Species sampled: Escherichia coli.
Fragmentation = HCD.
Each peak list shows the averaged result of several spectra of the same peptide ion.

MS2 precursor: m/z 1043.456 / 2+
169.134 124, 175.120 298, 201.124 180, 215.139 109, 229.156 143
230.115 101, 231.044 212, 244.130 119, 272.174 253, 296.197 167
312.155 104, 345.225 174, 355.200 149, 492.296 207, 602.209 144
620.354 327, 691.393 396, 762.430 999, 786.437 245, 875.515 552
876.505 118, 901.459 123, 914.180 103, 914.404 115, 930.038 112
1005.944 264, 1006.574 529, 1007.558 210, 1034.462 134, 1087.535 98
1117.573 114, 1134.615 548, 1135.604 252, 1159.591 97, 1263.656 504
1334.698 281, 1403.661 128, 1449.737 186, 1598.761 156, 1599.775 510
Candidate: LDC[+305.0682]DAEQMIAAQFGLR
Confidence in the match: confident, 99%
Calculated monoisotopic mass: 2084.8965 Da
Share of listed intensity explained: 54%
Protein match: Chaperedoxin (cnoX, P77395)
Order not fixed by the main ion series: L1-C3, Q7-M8, G14-L15
What each peak is: y1 +R (175.120); y3 +GL (345.225); y4 +F (492.296); y5 +Q (620.354); y6 +A (691.393); y7 +A (762.430); y8 +I (875.515); y10 +QM (1134.615); y11 +E (1263.656); y12 +A (1334.698); y13 +D (1449.737); a2 (201.124); precursor-18^2+ (1034.462); y8 13C (876.505); y10 13C (1135.604)